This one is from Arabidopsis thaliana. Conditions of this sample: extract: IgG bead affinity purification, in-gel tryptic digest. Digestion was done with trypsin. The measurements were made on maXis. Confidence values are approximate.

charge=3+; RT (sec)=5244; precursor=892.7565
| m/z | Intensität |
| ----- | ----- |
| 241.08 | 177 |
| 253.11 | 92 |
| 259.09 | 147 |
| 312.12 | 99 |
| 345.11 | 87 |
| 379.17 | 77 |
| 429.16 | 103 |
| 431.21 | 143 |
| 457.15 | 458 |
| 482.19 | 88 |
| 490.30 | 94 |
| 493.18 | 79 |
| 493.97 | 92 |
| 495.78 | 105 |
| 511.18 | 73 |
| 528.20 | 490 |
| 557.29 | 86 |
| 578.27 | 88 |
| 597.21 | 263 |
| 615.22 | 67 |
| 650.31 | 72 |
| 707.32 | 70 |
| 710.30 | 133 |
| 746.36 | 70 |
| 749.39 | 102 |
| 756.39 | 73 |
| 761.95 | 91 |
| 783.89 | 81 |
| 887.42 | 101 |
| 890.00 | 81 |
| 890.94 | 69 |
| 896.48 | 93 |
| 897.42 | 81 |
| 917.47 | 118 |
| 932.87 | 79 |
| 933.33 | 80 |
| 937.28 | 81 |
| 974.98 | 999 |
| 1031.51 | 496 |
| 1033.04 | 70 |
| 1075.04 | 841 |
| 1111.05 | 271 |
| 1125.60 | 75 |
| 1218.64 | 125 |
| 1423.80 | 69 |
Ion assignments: y3 (431.21) | y4 (578.27) | y15^2 (917.47) | y16^2 (974.98) | y17^2 (1031.51) | y18^2 (1075.04) | b4 (457.15) | b5 (528.20) | b6 (615.22) | b6-H2O (597.21) | b7-H2O (710.30) | a4 (429.16)
Assignment: (pyro)-QSEEASIDDLM(ox)ELVQQIVAFHM(ox)K, 90%
PTMs: cyclisation to pyroglutamate on the N-terminus, oxidation on M11 and oxidation on M22
Elemental formula: C115H182N28O41S2
Calculated monoisotopic mass: 2675.2459 Da
Precursor error: +0.7 ppm
Cleavages seen: 7 of 22
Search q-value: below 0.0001
From protein: 26S proteasome non-ATPase regulatory subunit 2 homolog A (RPN1A, Q9SIV2)
Taxon: Arabidopsis thaliana
Observed mass: 2675.248 Da